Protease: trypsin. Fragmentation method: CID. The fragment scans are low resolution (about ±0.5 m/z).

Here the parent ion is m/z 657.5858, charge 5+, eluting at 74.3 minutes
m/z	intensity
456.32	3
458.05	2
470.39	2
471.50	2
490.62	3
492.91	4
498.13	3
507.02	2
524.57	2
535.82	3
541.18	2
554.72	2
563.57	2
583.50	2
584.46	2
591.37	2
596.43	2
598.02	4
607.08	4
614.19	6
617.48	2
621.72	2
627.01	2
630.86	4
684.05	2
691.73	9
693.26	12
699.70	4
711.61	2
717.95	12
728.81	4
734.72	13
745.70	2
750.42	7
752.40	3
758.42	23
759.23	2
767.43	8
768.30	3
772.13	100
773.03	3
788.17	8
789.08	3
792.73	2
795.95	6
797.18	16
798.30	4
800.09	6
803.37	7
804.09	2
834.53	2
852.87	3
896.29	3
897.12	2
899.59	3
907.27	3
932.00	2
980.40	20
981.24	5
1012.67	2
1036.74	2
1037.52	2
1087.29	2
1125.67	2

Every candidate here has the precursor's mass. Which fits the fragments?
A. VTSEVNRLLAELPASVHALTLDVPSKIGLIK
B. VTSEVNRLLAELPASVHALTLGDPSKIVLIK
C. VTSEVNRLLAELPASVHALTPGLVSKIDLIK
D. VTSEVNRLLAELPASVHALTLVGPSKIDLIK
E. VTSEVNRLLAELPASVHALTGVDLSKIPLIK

It is E, VTSEVNRLLAELPASVHALTGVDLSKIPLIK.

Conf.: very strong, 99%
Assigned peaks: y22³⁺ or a7 758.42, y19²⁺ 980.40, y21³⁺ or y14²⁺ 734.72, y20³⁺ 691.73, y17²⁺ 896.29, b8 899.59, y10 1125.67, b9 1012.67